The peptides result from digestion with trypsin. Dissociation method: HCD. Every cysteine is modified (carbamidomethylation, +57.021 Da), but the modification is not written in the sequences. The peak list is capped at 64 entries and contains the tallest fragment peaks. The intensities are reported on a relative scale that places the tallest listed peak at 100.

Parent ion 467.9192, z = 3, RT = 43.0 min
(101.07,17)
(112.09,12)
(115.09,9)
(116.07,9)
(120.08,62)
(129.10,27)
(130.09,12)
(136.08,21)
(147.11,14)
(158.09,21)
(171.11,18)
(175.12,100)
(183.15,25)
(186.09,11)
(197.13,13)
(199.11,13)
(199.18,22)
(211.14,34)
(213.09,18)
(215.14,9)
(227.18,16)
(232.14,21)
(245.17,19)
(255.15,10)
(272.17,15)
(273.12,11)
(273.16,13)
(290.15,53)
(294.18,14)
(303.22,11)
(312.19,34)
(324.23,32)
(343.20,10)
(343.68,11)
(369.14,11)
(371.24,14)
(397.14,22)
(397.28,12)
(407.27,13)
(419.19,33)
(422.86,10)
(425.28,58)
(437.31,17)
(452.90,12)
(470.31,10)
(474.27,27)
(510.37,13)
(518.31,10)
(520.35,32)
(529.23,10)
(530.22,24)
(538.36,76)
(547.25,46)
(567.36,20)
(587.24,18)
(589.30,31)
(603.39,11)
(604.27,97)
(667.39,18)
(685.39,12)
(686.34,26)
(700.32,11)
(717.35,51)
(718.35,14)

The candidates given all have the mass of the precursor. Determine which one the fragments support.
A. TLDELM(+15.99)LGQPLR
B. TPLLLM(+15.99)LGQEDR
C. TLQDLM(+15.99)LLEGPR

B = TPLLLM(+15.99)LGQEDR.

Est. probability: 0.99
Annotation: 101.07 [imm(Q)], 112.09 [imm(R-NH3)], 158.09 [y1-NH3+], 171.11 [a2+], 175.12 [y1+], 183.15 [int PL-CO], 186.09 [int GQ], 199.11 [b2+], 199.18 [int LL-CO], 211.14 [int PL], 227.18 [int LL], 273.12 [y2-NH3+], 290.15 [y2+], 294.18 [b3-H2O+], 312.19 [b3+], 324.23 [int PLL], 397.28 [a4+], 407.27 [b4-H2O+], 419.19 [y3+], 425.28 [b4+], 437.31 [int PLLL], 510.37 [a5+], 520.35 [b5-H2O+], 530.22 [y4-NH3+], 538.36 [b5+], 547.25 [y4+], 587.24 [y5-NH3+], 604.27 [y5+], 667.39 [b6-H2O+], 685.39 [b6+], 700.32 [y6-NH3+], 717.35 [y6+]